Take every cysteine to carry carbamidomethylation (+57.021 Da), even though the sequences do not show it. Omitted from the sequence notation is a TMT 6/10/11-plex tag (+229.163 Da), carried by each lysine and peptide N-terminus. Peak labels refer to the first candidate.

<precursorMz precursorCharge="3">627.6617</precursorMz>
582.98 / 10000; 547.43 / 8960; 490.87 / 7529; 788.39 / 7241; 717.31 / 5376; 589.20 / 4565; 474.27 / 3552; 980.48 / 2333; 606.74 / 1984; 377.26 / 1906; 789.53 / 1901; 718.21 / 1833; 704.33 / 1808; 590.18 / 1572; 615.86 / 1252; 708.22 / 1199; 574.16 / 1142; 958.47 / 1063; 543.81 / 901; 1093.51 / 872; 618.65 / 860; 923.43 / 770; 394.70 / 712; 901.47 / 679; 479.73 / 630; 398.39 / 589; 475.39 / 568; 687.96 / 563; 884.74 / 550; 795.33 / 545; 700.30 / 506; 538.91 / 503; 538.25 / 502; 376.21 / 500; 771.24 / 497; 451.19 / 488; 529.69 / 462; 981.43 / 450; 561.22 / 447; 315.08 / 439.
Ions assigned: y5 at 589.20, y6 at 717.31, y7 at 788.39, y7^2+ at 394.70, y8 at 901.47, y8^2+ at 451.19, y9 at 958.47, y9^2+ at 479.73, y10^2+ at 543.81, b3 at 561.22, b5 at 795.33, b6 at 923.43, b7 at 980.48, b7^2+ at 490.87, b8 at 1093.51, b8^2+ at 547.43, b9^2+ at 582.98, y6-NH3 at 700.30, b8-H2O^2+ at 538.25, b1 or y3 at 377.26, y4 or b2 at 474.27, y13^2+ or b11^2+ at 704.33, y5 isotope at 590.18, y6 isotope at 718.21, y7 isotope at 789.53, b7 isotope at 981.43
Sequence: FPSFSQGLAQDPTTR
Match confidence: almost certain
Modifications: only the fixed ones
Elemental formula: C81[13C]4H130N21[15N]O26
Theoretical neutral mass: 1879.9631 Da
Bond coverage: 7 of 14
Neutral mass: 1879.963 Da

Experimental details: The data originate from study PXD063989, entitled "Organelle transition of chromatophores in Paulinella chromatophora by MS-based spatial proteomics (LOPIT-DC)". Taxonomy: Paulinella chromatophora. Spatial proteomics (LOPIT-DC) of the amoeba Paulinella chromatophora to map protein localisation, including the recently acquired photosynthetic chromatophore organelle. Four independent cultures were lysed and fractionated by differential ultracentrifugation into 10 fractions plus whole cell lysate, which were TMT-labelled and pooled per replicate. The sample: material: cells; channels: 10 differential centrifugation fractions plus whole cell lysate. For digestion, trypsin was used. Precursors were fragmented using CID; instrument: Orbitrap Fusion Lumos. The fragment scans are low resolution (about ±0.5 m/z).